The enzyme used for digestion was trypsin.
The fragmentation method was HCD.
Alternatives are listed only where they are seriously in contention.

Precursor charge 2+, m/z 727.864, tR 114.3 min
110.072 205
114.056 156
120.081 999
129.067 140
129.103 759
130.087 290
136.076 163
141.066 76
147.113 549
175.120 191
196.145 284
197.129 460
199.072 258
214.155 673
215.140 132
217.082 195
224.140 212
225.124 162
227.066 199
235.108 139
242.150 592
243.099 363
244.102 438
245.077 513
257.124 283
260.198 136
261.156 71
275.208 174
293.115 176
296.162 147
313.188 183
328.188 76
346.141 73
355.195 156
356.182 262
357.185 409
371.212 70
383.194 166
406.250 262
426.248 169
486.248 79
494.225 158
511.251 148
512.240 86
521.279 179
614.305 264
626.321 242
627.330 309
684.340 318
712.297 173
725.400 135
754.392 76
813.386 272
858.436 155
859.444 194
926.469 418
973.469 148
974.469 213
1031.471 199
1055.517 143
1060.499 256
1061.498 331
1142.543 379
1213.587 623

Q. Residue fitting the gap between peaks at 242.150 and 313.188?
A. Gap: 71.038 | Match: alanine (A) | Residue mass: 71.037

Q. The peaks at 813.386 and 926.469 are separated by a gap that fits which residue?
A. Gap 113.083: leucine or isoleucine (L/I), residue mass 113.084.

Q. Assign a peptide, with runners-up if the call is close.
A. QLASELEYDMKK
Est. probability: 0.99
Next best: none found

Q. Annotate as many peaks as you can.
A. 129.103 y1-H2O | 130.087 y1-NH3 | 136.076 immonium Y | 147.113 y1 | 214.155 a2 | 224.140 b2-H2O | 225.124 b2-NH3 | 242.150 b2 | 275.208 y2 | 296.162 b3-NH3 | 313.188 b3 | 383.194 b4-NH3 | 406.250 y3 | 511.251 b5-H2O | 512.240 b5-NH3 | 521.279 y4 | 684.340 y5 | 813.386 y6 | 926.469 y7 | 1031.471 b9-H2O | 1055.517 y8 | 1142.543 y9 | 1213.587 y10

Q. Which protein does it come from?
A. Condensin-2 complex subunit D3 (NCAPD3, P42695), residues 1247 to 1258.

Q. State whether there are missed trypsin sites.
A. Missed cleavages: 1; C-terminal to K11.